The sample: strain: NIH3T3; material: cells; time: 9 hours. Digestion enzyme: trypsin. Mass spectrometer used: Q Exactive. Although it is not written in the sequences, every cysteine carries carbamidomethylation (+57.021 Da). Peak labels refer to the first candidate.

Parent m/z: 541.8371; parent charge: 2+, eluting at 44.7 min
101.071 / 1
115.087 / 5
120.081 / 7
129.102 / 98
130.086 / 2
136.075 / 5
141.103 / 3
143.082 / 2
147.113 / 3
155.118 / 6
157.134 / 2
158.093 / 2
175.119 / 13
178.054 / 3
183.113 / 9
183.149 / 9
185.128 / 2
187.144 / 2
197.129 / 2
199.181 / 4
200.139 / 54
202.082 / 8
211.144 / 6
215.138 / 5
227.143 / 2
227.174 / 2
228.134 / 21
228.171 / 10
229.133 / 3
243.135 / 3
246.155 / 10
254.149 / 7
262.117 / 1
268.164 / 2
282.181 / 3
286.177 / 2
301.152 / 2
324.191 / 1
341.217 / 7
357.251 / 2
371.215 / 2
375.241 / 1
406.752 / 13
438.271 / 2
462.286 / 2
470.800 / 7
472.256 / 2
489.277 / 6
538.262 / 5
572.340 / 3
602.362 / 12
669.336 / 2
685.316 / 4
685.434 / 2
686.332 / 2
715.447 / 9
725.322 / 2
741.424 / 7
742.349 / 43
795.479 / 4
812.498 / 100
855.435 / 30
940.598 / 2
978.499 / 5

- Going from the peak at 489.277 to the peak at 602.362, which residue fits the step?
  Gap 113.085: leucine or isoleucine (L/I), residue mass 113.084.

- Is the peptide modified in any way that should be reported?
  Modified: yes (carbamylation on the N-terminus).

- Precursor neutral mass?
  With 1.00728 as the proton mass, (m/z − 1.00728) × 2 = 1081.660 Da.

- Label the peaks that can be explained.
  y7 (812.498) | y7^2 (406.752) | y1 (175.119) | y5 (602.362) | y6 (715.447) | y8^2 (470.800) | b2-NH3 (254.149) | int. LLN (341.217) | y4 (489.277) | a1 (115.087) | b7 (795.479) | y8-NH3^2 (462.286) | b1 (143.082) | y1-NH3 (158.093) | y8 (940.598) | y4-NH3 (472.256) | int. PLLN (438.271)

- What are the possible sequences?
  [Carbamyl]-VKPLLNSIR
Confidence: good, 85%

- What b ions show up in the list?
  b1 and b7.